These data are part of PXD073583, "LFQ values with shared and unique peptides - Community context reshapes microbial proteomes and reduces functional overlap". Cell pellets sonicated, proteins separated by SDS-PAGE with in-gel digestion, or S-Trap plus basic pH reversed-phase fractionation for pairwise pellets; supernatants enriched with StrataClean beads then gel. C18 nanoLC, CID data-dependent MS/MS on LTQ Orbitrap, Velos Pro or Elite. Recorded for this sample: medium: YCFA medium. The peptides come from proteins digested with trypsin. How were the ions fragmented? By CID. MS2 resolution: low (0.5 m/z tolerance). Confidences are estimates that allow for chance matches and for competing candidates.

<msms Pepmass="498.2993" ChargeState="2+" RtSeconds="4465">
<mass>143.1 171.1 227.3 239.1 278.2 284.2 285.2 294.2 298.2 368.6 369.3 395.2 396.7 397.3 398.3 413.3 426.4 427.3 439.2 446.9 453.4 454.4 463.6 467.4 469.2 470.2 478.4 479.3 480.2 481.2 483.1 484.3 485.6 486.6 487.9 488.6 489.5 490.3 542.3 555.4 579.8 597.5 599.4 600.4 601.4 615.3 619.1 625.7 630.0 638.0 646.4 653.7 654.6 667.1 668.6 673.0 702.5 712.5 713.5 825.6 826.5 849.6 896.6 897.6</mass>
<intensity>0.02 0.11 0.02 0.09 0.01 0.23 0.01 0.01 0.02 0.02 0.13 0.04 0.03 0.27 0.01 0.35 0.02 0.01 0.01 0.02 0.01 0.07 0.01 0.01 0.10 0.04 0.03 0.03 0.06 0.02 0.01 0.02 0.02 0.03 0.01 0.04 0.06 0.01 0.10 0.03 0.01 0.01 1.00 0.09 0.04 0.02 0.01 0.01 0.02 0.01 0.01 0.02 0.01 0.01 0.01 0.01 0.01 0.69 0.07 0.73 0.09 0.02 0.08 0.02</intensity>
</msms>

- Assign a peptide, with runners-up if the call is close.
  VAILGFTFK
Probability correct: 99%

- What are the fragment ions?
  y3+ at 395.2, y4+ at 542.3, y5+ at 599.4, y6+ at 712.5, y7+ at 825.6, y7++ at 413.3, y8+ at 896.6, b2+ at 171.1, b3+ at 284.2, b4+ at 397.3, b5+ at 454.4, b6+ at 601.4, b8+ at 849.6, a4+ at 369.3, prec-H2O++ at 489.5, b4+ isotope at 398.3, y5+ isotope at 600.4, y6+ isotope at 713.5, y7+ isotope at 826.5, y8+ isotope at 897.6